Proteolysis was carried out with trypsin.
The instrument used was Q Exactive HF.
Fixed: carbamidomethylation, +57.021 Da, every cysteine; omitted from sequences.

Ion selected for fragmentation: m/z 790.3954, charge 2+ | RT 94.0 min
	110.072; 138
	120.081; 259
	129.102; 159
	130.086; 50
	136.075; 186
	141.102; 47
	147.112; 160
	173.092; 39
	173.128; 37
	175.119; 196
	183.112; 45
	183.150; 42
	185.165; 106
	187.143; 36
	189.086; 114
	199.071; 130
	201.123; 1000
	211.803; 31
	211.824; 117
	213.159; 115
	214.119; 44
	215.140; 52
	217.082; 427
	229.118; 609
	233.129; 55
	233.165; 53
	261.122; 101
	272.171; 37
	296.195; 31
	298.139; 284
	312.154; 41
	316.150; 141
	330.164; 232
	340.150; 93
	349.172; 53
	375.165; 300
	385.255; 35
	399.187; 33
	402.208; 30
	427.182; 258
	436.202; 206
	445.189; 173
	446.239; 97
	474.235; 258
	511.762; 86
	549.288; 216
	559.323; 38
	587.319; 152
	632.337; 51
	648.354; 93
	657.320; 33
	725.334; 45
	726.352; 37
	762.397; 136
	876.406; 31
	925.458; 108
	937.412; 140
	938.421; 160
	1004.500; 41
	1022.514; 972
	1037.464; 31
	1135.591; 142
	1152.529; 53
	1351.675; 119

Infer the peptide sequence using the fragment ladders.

The precursor, m/z 790.3954 with charge state 2+, has neutral mass 1578.776 Da.

From the C-terminus, the y series, with water plus one proton (19.018) as its origin:
y1 147.112: +128.094 = K
y3 349.172: +202.060 = a gap consistent with A + M, or D + S
y4 436.202: +87.030 = S
y5 549.288: +113.086 = L/I
y6 648.354: +99.066 = V
y7 762.397: +114.043 = N
y8 925.458: +163.061 = Y
y9 1022.514: +97.056 = P
y10 1135.591: +113.077 = L/I
y12 1351.675: +216.084 = a gap consistent with D + T, or E + S
Spacing between the final y ion and MH+: 228.11 = a gap consistent with D + L/I, or E + V, or M + P

b-ion ladder, read starting at the N-terminus, from a single proton (1.007):
b2 229.118: +228.111 = a gap consistent with D + L/I, or E + V, or M + P
b3 316.150: +87.032 = S
b4 445.189: +129.039 = E

So far the sequence reads <gap 228.111>SELPYNVLS<gap 202.060>K, with masses in place of the unread parts. Read L as L or I.

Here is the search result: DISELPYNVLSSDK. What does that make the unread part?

- DI: calculated 228.111, observed 228.111
- SD: calculated 202.059, observed 202.060
The peptide's calculated mass is 1578.778 Da.

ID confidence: 99%
Fragment matches: 147.112 (y1); 349.172 (y3); 436.202 (y4); 549.288 (y5); 648.354 (y6); 762.397 (y7); 925.458 (y8); 1022.514 (y9); 511.762 (y9++); 1135.591 (y10); 1351.675 (y12); 229.118 (b2); 316.150 (b3); 445.189 (b4); 129.102 (y1-H2O); 130.086 (y1-NH3); 1004.500 (y9-H2O); 298.139 (b3-H2O); 427.182 (b4-H2O); 201.123 (a2); 185.165 (VL-CO internal); 189.086 (SE-CO internal); 199.071 (SE-H2O internal); 213.159 (VL internal); 214.119 (NV internal); 217.082 (SE internal); 233.129 (PY-CO internal); 261.122 (PY internal); 312.154 (ISE-H2O internal); 330.164 (ISE internal); 375.165 (PYN internal); 474.235 (PYNV internal); 587.319 (PYNVL internal); 136.075 (imm(Y))